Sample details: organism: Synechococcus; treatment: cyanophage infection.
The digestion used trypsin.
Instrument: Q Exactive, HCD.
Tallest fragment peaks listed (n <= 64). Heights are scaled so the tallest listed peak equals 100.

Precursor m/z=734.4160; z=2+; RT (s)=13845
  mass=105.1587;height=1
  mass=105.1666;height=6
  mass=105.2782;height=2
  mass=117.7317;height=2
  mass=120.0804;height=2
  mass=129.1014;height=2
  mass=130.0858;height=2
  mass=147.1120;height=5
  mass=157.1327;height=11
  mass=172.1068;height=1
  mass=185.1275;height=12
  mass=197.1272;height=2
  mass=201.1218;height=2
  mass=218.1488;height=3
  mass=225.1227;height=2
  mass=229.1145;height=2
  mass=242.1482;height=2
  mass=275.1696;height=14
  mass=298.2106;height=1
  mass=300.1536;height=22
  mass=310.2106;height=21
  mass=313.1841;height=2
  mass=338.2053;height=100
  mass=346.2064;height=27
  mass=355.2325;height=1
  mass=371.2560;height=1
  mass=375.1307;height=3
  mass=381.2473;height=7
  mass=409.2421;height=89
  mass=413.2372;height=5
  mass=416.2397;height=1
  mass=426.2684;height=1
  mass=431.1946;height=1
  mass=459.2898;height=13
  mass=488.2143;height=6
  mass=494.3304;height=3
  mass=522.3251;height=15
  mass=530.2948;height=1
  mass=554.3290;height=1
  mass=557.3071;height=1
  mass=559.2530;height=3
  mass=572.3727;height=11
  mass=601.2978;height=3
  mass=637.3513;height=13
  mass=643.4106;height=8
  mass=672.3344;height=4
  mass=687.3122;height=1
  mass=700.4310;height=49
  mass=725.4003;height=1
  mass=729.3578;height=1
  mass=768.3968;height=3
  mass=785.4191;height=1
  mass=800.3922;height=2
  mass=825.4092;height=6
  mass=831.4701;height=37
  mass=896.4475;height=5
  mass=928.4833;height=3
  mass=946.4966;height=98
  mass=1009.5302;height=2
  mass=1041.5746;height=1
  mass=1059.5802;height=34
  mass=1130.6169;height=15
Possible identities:
  [Gln->pyro-Glu]-QLIALDMGALIAGAK - 0.99
Calculated mass: 1466.8167 Da | Precursor mass error: +0.5 ppm | Matched intensity: 94% | Bond coverage: 13 of 14 | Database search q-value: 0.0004 | Order not fixed by the main ion series: Q1-L2
Labelled peaks: b3+ at 338.2053; y10+ at 946.4966; b4+ at 409.2421; y8+ at 700.4310; y9+ at 831.4701; y11+ at 1059.5802; y4+ at 346.2064; int. ALD at 300.1536; a3+ at 310.2106; b5+ at 522.3251; y12+ at 1130.6169; y3+ at 275.1696; y5+ at 459.2898; b6+ at 637.3513; int. IA at 185.1275; y6+ at 572.3727; int. IA-CO at 157.1327; y7+ at 643.4106; a4+ at 381.2473; b8+ at 825.4092; int. IALD at 413.2372; b9+ at 896.4475; y1+ at 147.1120; int. DMGA at 375.1307; b7+ at 768.3968; a5+ at 494.3304; y2+ at 218.1488; y10-H2O+ at 928.4833; int. LD at 229.1145; y1-H2O+ at 129.1014; y1-NH3+ at 130.0858; a2+ at 197.1272; int. GAL at 242.1482; y2-NH3+ at 201.1218; b10+ at 1009.5302; b2+ at 225.1227; int. IAGA at 313.1841; y11-H2O+ at 1041.5746; y11++ at 530.2948; precursor-H2O++ at 725.4003; int. GALI at 355.2325; int. LIA at 298.2106; y9++ at 416.2397; int. ALDM at 431.1946